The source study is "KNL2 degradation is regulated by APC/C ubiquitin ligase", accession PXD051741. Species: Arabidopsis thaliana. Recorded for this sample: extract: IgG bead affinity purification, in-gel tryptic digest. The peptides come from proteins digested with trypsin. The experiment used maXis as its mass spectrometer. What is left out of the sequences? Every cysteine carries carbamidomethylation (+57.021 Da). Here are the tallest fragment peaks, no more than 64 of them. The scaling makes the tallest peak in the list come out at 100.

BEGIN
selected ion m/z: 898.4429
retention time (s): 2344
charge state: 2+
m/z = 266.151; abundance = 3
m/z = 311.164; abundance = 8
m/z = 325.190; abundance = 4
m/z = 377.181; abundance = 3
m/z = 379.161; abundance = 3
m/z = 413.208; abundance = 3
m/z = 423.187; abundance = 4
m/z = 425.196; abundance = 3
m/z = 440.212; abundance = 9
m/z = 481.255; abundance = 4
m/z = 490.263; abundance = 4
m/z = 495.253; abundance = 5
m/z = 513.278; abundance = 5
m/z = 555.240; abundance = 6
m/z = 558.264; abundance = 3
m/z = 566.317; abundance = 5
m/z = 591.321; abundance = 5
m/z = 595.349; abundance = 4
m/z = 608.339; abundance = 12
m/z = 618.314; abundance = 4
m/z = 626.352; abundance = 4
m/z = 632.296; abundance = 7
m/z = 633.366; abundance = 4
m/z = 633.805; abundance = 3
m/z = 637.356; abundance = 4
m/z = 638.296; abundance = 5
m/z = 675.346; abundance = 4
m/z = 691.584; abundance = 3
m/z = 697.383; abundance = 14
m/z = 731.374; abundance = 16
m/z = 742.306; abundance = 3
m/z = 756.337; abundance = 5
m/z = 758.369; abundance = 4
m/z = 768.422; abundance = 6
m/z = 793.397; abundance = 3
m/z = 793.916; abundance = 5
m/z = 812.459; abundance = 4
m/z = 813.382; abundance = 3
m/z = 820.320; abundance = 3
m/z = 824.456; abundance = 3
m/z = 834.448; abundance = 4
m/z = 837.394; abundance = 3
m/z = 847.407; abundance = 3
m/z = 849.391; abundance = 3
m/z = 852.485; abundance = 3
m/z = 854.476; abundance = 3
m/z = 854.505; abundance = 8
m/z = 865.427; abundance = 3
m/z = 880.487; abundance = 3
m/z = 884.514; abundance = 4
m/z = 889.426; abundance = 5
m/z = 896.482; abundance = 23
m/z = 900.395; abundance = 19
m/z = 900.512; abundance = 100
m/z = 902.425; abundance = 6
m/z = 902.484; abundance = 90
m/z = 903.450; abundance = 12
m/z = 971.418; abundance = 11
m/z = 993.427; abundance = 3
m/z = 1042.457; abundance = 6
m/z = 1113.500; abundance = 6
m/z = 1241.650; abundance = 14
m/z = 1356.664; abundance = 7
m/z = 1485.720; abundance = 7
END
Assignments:
  618.314 y6
  675.346 y7 +G
  903.450 y9 +EV
  1241.650 y12 +PQL
  1356.664 y13 +D
  1485.720 y14 +E
  440.212 b4
  555.240 b5 +D
  423.187 b4-17
  889.426 precursor-18^2+
Sequence: NPVEDPQLEVGGSGEIR
Conf.: 0.90
Formula: C75H122N22O29; Monoisotopic mass: 1794.8748 Da; Precursor mass error: -2.0 ppm; Matched intensity: 13%; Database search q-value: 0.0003